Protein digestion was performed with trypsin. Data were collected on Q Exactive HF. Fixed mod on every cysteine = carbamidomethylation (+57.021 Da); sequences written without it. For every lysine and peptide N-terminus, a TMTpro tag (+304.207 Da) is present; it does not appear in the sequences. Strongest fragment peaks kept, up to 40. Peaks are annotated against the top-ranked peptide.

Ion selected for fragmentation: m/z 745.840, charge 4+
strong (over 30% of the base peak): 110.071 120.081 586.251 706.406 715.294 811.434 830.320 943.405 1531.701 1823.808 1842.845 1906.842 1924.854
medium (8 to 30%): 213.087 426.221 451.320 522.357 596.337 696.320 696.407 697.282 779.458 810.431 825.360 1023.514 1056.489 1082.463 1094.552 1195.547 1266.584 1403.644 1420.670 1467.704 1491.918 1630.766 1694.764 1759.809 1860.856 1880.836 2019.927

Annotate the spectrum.
| m/z | ion |
|---|---|
| 426.221 | y4 |
| 586.251 | y5 |
| 715.294 | y6 |
| 830.320 | y7 |
| 943.405 | y8 |
| 1056.489 | y9 |
| 696.320 | b3 |
| 825.360 | b4 |
| 1082.463 | b6 |
| 1195.547 | b7 |
| 1266.584 | b8 |
| 1403.644 | b9 |
| 1531.701 | b10 |
| 1694.764 | b11 |
| 1823.808 | b12 |
| 1924.854 | b13 |
| 697.282 | y6-H2O |
| 1467.704 | b10-CH4SO |
| 1630.766 | b11-CH4SO |
| 1759.809 | b12-CH4SO |
| 1860.856 | b13-CH4SO |
| 1906.842 | b13-H2O |
| 2019.927 | b14-H2O |
| 110.071 | H immonium |

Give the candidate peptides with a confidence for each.
M(+15.99)EDEEQLAHQYETIIDECGHGR
Reliability: firm, 99%

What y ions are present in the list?
y4, y5, y6, y7, y8 and y9.

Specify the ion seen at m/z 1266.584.
m/z 1266.584 is b8: the first 8 residues (MEDEEQLA), charge 1+.